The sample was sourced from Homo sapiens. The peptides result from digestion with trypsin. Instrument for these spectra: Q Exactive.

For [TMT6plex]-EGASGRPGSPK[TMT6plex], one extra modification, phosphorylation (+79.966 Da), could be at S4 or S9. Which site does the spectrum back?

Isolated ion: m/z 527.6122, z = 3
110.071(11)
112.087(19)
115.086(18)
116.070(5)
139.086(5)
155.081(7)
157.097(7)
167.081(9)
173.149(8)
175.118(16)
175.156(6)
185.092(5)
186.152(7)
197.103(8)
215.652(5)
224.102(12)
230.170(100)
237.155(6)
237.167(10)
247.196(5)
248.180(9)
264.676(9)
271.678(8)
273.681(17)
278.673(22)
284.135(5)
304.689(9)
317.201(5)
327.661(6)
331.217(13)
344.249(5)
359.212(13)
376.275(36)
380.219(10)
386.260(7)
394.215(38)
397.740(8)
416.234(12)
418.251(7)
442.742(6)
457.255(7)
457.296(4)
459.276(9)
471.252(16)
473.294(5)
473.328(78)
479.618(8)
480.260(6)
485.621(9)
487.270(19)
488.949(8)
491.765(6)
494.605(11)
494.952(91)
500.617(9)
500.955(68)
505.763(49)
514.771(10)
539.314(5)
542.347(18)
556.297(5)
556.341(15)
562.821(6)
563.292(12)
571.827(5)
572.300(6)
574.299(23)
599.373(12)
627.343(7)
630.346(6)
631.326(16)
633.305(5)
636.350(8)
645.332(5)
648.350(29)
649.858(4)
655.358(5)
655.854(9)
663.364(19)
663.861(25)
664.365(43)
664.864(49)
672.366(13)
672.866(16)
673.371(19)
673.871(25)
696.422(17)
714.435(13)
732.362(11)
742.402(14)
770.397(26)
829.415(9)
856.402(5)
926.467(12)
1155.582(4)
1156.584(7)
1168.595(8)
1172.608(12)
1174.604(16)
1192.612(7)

It is S9, and not S4, that fits b6 2+ at 394.215, b8 2+ at 471.252 and b5 at 631.326. The modified residue is S9: [TMT6plex]-EGASGRPGS[Phospho]PK[TMT6plex].

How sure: 0.99
Annotation: 112.087 R-NH3 immonium, 230.170 cleaved tag, 237.167 y2 2+, 271.678 y3-H3PO4 2+, 331.217 a1, 359.212 b1, 376.275 y1, 394.215 b6 2+, 416.234 b2, 442.742 b7 2+, 459.276 a3, 471.252 b8 2+, 473.328 y2, 487.270 b3, 494.952 precursor-H3PO4 3+, 505.763 b9-H3PO4 2+, 542.347 y3-H3PO4, 562.821 y10-H3PO4 2+, 574.299 b4, 599.373 y4-H3PO4, 631.326 b5, 696.422 y5-H3PO4, 770.397 b6-NH3